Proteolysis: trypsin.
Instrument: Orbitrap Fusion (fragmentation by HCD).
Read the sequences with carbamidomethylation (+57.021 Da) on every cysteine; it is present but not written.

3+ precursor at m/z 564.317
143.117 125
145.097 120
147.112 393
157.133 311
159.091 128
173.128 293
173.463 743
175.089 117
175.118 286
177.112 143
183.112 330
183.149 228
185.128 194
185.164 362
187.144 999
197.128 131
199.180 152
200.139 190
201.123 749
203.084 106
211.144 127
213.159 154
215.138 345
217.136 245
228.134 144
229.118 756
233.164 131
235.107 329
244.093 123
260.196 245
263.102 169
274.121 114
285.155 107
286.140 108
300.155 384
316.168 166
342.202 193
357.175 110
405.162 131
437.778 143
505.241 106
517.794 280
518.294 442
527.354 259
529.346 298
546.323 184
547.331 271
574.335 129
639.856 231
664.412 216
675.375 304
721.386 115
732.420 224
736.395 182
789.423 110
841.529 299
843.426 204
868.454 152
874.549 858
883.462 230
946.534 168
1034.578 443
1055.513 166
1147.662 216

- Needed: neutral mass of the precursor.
  In daltons, 1689.929, from (m/z − 1.00728) × 3.

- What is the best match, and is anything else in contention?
  - LDIAMICPLHGPILK (confidence 0.99)

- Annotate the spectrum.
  {"147.11": "y1", "187.14": "y3++", "201.12": "a2", "229.12": "b2", "260.20": "y2", "300.16": "internal-DIA", "316.17": "internal-IAM", "342.20": "b3", "405.16": "internal-MIC", "437.78": "y8++", "517.79": "y9++", "527.35": "y5", "574.34": "y10++", "639.86": "y11++", "664.41": "y6", "675.38": "y12++", "789.42": "y14++", "874.55": "y8", "1034.58": "y9", "1147.66": "y10"}

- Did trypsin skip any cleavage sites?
  No missed sites.

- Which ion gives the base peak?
  m/z 187.144, ion y3++, the last 3 residues (ILK), charge 2+.

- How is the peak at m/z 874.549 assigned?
  Ion y8 is the peak at m/z 874.549: the last 8 residues (PLHGPILK), charge 1+.

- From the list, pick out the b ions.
  b2 and b3.